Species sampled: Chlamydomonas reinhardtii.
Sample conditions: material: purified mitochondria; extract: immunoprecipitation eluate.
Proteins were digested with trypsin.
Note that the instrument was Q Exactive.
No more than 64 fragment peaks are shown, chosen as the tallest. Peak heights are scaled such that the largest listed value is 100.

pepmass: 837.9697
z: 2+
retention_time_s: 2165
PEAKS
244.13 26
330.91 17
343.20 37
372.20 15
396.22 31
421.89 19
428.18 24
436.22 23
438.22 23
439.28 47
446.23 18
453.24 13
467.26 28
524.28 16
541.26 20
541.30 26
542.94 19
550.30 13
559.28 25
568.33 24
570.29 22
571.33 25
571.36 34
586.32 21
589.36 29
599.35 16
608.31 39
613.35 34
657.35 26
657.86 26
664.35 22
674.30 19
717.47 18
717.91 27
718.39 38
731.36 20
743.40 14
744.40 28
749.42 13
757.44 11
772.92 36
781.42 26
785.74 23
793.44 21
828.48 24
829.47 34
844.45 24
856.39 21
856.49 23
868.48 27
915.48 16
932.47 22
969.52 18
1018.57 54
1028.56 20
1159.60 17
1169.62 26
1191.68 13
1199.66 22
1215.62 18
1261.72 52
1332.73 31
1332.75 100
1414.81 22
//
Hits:
1. LGATAATADSVKELLSK	0.90
Modified residues: none
Chemical formula: C72H127N19O26
Theoretical neutral mass: 1673.9200 Da
Precursor mass error: +2.9 ppm
Explained intensity: 33%
Organism: Chlamydomonas reinhardtii
Precursor neutral mass: 1673.925 Da
Residues the ladder does not order: G2-T4, A6-T7, D9-K12, L14-K17
Fragment ions: 244.13 (internal ATA), 343.20 (b4+), 396.22 (b5-H2O+), 467.26 (b6-H2O+), 586.32 (b7+), 589.36 (y5+), 608.31 (b13++), 657.35 (b8+), 657.86 (y13-H2O++), 744.40 (y15-NH3++), 772.92 (y16-NH3++), 781.42 (y16++), 829.47 (p-NH3++), 1018.57 (y9+), 1215.62 (b13+), 1261.72 (y12+), 1332.73 (y13+)